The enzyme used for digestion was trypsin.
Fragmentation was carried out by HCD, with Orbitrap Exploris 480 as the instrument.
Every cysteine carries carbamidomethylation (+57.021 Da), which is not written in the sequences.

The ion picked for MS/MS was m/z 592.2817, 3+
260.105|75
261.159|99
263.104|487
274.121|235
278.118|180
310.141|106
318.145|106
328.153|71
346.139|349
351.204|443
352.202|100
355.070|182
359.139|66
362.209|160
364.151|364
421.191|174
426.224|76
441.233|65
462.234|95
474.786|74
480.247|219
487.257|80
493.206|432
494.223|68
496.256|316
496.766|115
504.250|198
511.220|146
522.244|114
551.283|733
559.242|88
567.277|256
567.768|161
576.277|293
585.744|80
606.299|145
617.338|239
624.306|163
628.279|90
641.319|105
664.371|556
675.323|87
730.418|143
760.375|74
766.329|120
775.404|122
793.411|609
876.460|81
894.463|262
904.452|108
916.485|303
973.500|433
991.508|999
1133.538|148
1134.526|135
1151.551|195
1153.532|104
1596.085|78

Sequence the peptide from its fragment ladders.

The precursor sits at m/z 592.2817 with charge 3+, so the neutral mass is 1773.823 Da.

Here is the y series, read from the C-terminus and starting from water plus a proton (19.018):
y? 351.204: +332.186 = an unresolved gap
y? 480.247: +129.043 = E
y? 551.283: +71.036 = A
y? 664.371: +113.088 = L/I
y? 793.411: +129.040 = E
y? 894.463: +101.052 = T
y? 991.508: +97.045 = P
y? 1151.551: +160.043 = C(+57.02)
Interval from the last y ion to the full peptide (MH+): 623.28 = an unresolved gap

b series, read from the N-terminus, starting from a proton (1.007):
b2 263.104: +262.097 = a gap that could be D + F, or M + M
b3 364.151: +101.047 = T
b4 511.220: +147.069 = F
b5 624.306: +113.086 = L/I

Combined: [262.097 Da]TFLCPTELAE[332.186 Da]. These steps give only the mass of each gap. Each L may be isoleucine.

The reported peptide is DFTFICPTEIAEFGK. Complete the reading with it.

262.097 Da is DF, whose residues add up to 262.095.
332.186 Da is FGK, whose residues add up to 332.185.
Calculated mass 1773.828 Da; observed 1773.823 Da.

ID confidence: confident
Peak assignments: 351.204 = y(3) | 480.247 = y(4) | 551.283 = y(5) | 664.371 = y(6) | 793.411 = y(7) | 894.463 = y(8) | 991.508 = y(9) | 496.256 = y(9)++ | 1151.551 = y(10) | 576.277 = y(10)++ | 263.104 = b(2) | 364.151 = b(3) | 511.220 = b(4) | 624.306 = b(5) | 462.234 = y(4)-H2O | 775.404 = y(7)-H2O | 876.460 = y(8)-H2O | 973.500 = y(9)-H2O | 487.257 = y(9)-H2O++ | 1133.538 = y(10)-H2O | 1134.526 = y(10)-NH3 | 567.277 = y(10)-H2O++ | 567.768 = y(10)-NH3++ | 346.139 = b(3)-H2O | 493.206 = b(4)-H2O | 606.299 = b(5)-H2O | 766.329 = b(6)-H2O | 261.159 = int. FI | 274.121 = int. IC | 310.141 = int. PTE-H2O | 328.153 = int. PTE | 359.139 = int. CPT | 362.209 = int. TFI | 421.191 = int. FIC | 441.233 = int. PTEI | 522.244 = int. TFIC | 641.319 = int. PTEIAE